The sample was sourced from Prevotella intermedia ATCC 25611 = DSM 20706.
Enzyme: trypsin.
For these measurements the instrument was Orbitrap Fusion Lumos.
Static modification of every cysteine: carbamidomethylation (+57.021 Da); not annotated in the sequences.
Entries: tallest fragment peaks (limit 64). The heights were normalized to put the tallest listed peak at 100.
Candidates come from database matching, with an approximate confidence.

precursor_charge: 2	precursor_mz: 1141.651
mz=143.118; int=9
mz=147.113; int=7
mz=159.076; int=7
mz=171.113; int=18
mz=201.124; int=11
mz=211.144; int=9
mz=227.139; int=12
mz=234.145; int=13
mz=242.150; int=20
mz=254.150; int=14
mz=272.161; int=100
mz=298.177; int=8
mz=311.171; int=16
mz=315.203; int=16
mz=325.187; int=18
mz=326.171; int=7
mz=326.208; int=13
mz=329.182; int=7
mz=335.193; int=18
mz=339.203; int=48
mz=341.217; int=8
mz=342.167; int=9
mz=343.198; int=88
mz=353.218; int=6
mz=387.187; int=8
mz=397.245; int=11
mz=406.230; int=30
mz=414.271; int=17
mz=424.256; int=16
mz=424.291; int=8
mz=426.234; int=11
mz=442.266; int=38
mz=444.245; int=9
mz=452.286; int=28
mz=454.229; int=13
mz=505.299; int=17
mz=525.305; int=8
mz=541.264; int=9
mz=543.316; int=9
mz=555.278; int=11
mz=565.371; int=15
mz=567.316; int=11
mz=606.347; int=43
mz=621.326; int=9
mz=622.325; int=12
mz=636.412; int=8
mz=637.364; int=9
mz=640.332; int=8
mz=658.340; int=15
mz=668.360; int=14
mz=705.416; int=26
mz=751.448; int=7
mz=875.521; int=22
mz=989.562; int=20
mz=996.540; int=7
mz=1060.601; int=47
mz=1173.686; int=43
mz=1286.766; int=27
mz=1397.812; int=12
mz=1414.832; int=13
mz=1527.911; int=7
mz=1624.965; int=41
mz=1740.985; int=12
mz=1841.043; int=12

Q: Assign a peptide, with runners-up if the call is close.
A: TGLAVTDPLQIIANGLVTVATSK, very strong, 99%

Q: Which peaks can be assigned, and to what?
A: 147.113 -> y1 +K; 234.145 -> y2 +S; 335.193 -> y3 +T; 406.230 -> y4 +A; 505.299 -> y5 +V; 606.347 -> y6 +T; 705.416 -> y7 +V; 875.521 -> y9 +GL; 989.562 -> y10 +N; 1060.601 -> y11 +A; 1173.686 -> y12 +I; 1286.766 -> y13 +I; 1414.832 -> y14 +Q; 1527.911 -> y15 +L; 1624.965 -> y16 +P; 1841.043 -> y18 +TD; 159.076 -> b2 +TG; 272.161 -> b3 +L; 343.198 -> b4 +A; 442.266 -> b5 +V; 543.316 -> b6 +T; 658.340 -> b7 +D; 996.540 -> b10 +PLQ; 1397.812 -> y14-NH3; 254.150 -> b3-H2O; 325.187 -> b4-H2O; 424.256 -> b5-H2O; 525.305 -> b6-H2O; 640.332 -> b7-H2O; 315.203 -> a4; 414.271 -> a5; 143.118 -> int GL-CO; 171.113 -> int GL; 201.124 -> int VT; 211.144 -> int PL; 242.150 -> int LQ; 326.171 -> int DPL; 339.203 -> int PLQ; 341.217 -> int GLAV; 387.187 -> int AVTD; 452.286 -> int PLQI; 454.229 -> int DPLQ; 565.371 -> int PLQII; 636.412 -> int PLQIIA

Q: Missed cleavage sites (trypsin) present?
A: Count: 0.

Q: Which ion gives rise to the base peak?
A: Ion: b3. m/z: 272.161. Corresponds to the first 3 residues (TGL), charge 1+.

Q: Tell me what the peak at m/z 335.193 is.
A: Ion y3 is the peak at m/z 335.193: the last 3 residues (TSK), charge 1+.

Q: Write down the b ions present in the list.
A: b2, b3, b4, b5, b6, b7 and b10.